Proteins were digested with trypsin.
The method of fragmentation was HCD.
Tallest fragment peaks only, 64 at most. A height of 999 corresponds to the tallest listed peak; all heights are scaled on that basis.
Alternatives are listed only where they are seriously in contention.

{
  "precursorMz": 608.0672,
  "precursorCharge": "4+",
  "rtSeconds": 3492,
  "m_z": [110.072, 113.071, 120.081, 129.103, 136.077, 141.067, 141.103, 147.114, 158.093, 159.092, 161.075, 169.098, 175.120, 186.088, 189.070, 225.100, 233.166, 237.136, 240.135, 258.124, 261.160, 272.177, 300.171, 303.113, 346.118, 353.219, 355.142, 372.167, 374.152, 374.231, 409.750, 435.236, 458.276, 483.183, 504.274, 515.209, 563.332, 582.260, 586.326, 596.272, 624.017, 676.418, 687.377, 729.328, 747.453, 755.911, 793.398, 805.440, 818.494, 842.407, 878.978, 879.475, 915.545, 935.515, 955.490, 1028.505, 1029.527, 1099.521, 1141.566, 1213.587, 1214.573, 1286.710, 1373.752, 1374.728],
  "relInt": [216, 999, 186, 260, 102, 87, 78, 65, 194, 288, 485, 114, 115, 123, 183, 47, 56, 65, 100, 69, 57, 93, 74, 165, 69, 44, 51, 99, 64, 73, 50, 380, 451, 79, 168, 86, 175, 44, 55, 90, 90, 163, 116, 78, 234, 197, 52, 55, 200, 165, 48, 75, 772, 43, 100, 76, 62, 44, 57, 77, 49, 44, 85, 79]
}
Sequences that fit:
  GMNAWLFVHSEEIPAALKPYR	99%
Formula: C113H169N29O29S
Calculated monoisotopic mass: 2428.2362 Da
Precursor mass error: +1.4 ppm
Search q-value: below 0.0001
Explained peaks: H immonium at 110.07, F immonium at 120.08, Y immonium at 136.08, internal PA-CO at 141.10, y1-NH3 at 158.09, W immonium at 159.09, a2 at 161.08, internal PA at 169.10, y1 at 175.12, internal NA at 186.09, b2 at 189.07, internal HS at 225.10, internal LF-CO at 233.17, internal VH at 237.14, internal PAA at 240.14, internal AW at 258.12, internal LF at 261.16, internal WL-CO at 272.18, internal WL at 300.17, b3 at 303.11, internal IPAA at 353.22, internal NAW at 372.17, b4 at 374.15, y6²⁺ at 374.23, y7²⁺ at 409.75, y3 at 435.24, y8²⁺ at 458.28, internal HSEE at 483.18, y13³⁺ at 504.27, y4 at 563.33, y15³⁺ at 586.33, y16³⁺ at 624.02, y5 at 676.42, y12²⁺ at 687.38, y6 at 747.45, y13²⁺ at 755.91, y14²⁺ at 805.44, y7 at 818.49, y15²⁺ at 878.98, y15²⁺ 13C at 879.48, y8 at 915.55, y16²⁺ at 935.52, y11 at 1286.71, y12 at 1373.75